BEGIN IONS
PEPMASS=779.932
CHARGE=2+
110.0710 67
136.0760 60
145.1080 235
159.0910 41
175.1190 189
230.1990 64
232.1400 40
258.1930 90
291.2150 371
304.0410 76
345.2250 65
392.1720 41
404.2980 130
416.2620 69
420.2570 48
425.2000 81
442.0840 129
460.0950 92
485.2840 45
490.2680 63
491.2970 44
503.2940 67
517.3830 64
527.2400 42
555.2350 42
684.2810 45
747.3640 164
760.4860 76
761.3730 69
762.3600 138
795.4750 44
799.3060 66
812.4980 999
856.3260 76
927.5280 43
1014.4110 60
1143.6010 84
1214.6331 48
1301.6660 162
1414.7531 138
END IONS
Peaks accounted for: y7 at 812.4980; cleaved tag at 145.1080; y1 at 175.1190; b6 at 747.3640; y12 at 1301.6660; b1 at 258.1930; y10 at 1143.6010; b3 at 416.2620; b4 at 503.2940; b2 at 345.2250; a1 at 230.1990; y11 at 1214.6331; b4-18 at 485.2840; y7-17 at 795.4750; y8 at 927.5280
Plausible peptides:
- (itraq4)-LSASEDPLVQSLR (99%)
PTMs: an iTRAQ 4-plex tag on the N-terminus
Formula: C64[13C]3H115N18[15N]O23
Calculated monoisotopic mass: 1557.8484 Da
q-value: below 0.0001
Source protein: Lanosterol synthase (Lss, Q8BLN5)
Position in protein: 249-261
Organism: Mus musculus
Residues the ladder does not order: P7-L12

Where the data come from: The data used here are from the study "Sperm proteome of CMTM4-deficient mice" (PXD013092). In terms of species, the sample is from Mus musculus. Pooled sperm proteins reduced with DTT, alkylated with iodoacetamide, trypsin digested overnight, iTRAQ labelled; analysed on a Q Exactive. Sample conditions: material: sperm; itraq mix: Cmtm4 knockout and wild type. Cleavage enzyme: trypsin. Which instrument? Q Exactive.